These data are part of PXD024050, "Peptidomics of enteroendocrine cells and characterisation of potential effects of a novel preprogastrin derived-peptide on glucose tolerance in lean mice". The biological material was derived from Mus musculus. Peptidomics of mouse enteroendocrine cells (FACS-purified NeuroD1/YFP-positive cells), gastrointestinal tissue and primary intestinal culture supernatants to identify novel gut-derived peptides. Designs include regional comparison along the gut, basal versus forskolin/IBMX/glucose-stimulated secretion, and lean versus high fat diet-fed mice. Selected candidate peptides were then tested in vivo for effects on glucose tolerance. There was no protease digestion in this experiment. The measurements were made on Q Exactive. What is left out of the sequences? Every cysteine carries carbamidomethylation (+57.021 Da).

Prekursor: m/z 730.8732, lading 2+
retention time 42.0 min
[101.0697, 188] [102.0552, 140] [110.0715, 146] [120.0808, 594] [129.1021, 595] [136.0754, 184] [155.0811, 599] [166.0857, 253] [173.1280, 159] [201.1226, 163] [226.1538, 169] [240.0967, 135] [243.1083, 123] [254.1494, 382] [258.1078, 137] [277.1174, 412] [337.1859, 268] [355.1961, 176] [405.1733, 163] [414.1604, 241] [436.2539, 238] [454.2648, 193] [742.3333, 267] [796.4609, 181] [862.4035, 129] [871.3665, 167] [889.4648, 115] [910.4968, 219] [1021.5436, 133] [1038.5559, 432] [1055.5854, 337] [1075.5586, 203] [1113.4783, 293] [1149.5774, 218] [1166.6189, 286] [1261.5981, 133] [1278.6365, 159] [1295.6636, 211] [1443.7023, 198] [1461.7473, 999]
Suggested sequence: PGVTVKDVNQQEF [0.99]
Modifications: none
Elemental formula: C64H101N17O22
Monoisotopic mass: 1459.7307 Da
Bonds covered: 9 of 12
From protein: Small ribosomal subunit protein eS19 (Rps19, Q9CZX8)
Taxon: Mus musculus
Order not shown by the fragments: P1-G2, K6-V8
Assignments: 101.0697 imm. Q, 102.0552 imm. E, 120.0808 imm. F, 155.0811 b2, 166.0857 y1, 173.1280 int. VT-CO, 201.1226 int. VT, 226.1538 a3, 240.0967 int. QE-H2O, 243.1083 int. NQ, 254.1494 b3, 258.1078 int. QE, 277.1174 y2-H2O, 337.1859 b4-H2O, 355.1961 b4, 405.1733 y3-H2O, 436.2539 b5-H2O, 454.2648 b5, 796.4609 b8, 910.4968 b9, 1038.5559 b10, 1149.5774 b11-NH3, 1166.6189 b11, 1278.6365 b12-NH3, 1295.6636 b12